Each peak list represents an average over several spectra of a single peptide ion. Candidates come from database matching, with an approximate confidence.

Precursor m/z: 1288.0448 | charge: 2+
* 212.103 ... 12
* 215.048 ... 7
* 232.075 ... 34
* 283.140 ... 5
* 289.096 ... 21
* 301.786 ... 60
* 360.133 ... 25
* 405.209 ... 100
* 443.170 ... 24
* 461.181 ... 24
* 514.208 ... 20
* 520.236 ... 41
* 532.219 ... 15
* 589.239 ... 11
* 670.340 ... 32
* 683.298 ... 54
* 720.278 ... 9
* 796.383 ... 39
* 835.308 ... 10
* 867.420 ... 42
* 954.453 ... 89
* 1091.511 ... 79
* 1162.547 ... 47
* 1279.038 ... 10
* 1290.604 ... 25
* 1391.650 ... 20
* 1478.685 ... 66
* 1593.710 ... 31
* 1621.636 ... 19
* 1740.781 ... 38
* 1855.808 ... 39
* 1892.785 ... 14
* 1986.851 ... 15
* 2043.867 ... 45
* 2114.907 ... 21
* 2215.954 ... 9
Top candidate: AC(+57.02)QTAGMDFDSTQAHSALYDTER
Reliability: confident
Modifications: carbamidomethylation on C2 | Formula: C105H159N31O41S2 | Theoretical neutral mass: 2574.0751 Da | Intensity explained: 90% | Bond coverage: 19 of 22 | From protein: Ribonuclease T (rnt, P30014) | Location: 167-189 | Organism: Escherichia coli | Stretches of unproven order: A1-C2, T21-R23
Labelled peaks:
| m/z | ion |
|---|---|
| 405.209 | y3 |
| 954.453 | y8 |
| 1091.511 | y9 |
| 1478.685 | y13 |
| 683.298 | y5 |
| 1162.547 | y10 |
| 2043.867 | y18 |
| 867.420 | y7 |
| 520.236 | y4 |
| 796.383 | y6 |
| 1855.808 | y16 |
| 1740.781 | y15 |
| 232.075 | b2 |
| 1593.710 | y14 |
| 1290.604 | y11 |
| 360.133 | b3 |
| 443.170 | b4-H2O |
| 461.181 | b4 |
| 289.096 | int(C(+57.02)Q) |
| 2114.907 | y19 |
| 514.208 | b5-H2O |
| 1391.650 | y12 |
| 1621.636 | b15 |
| 532.219 | b5 |
| 1986.851 | y17 |
| 1892.785 | b18 |
| 589.239 | b6 |
| 1279.038 | precursor-H2O++ |
| 835.308 | b8 |
| 720.278 | b7 |
| 2215.954 | y20 |

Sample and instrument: Derived from Escherichia coli. Acquired with HCD fragmentation.